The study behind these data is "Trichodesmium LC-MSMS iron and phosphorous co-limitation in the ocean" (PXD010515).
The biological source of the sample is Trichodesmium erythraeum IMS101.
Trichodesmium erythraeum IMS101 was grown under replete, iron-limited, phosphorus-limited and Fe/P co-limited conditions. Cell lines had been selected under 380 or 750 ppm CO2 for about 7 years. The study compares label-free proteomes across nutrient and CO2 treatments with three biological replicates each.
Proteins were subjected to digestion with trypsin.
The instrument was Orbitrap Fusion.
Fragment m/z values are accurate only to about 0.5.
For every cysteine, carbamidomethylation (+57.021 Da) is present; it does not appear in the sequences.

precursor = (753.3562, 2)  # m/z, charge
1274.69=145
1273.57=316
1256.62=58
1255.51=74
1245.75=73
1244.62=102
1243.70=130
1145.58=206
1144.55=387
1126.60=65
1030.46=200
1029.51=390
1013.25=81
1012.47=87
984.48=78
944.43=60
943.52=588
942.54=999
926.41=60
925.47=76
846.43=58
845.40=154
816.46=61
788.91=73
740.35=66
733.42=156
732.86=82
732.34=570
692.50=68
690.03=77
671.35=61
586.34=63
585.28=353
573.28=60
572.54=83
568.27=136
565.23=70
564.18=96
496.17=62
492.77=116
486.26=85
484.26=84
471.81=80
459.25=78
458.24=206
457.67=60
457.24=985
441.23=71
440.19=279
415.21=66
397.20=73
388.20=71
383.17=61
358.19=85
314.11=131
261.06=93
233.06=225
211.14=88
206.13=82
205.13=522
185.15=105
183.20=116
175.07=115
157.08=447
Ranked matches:
1. TMEDSPIFQPGQR: 99%
Modifications: none; Chemical formula: C64H100N18O22S; Precursor error: -0.1 ppm; Explained intensity: 71%; Cleavages seen: 9 of 12; Protein: Multicopper oxidase, type 2 (Tery_5023, Q10UY9); Protein positions: 431-443; Measured neutral mass: 1504.698 Da; Order taken from the database: T1-M2, P10-Q12
What each peak is: y1-H2O (157.08), y1 (175.07), a2 (205.13), b2 (233.06), y4-NH3 (440.19), y4-NH3 iso1 (441.23), y4 (457.24), y8^2+ (471.81), b5 (564.18), y5-NH3 (568.27), y5 (585.28), y5 iso1 (586.34), y6 (732.34), y7 (845.40), y7 iso1 (846.43), y8-NH3 (925.47), y8 (942.54), y8 iso1 (943.52), y9-NH3 (1012.47), y9 (1029.51), y9 iso1 (1030.46), y10-H2O (1126.60), y10 (1144.55), y10 iso1 (1145.58), y11-H2O (1255.51), y11 (1273.57), y11 iso1 (1274.69)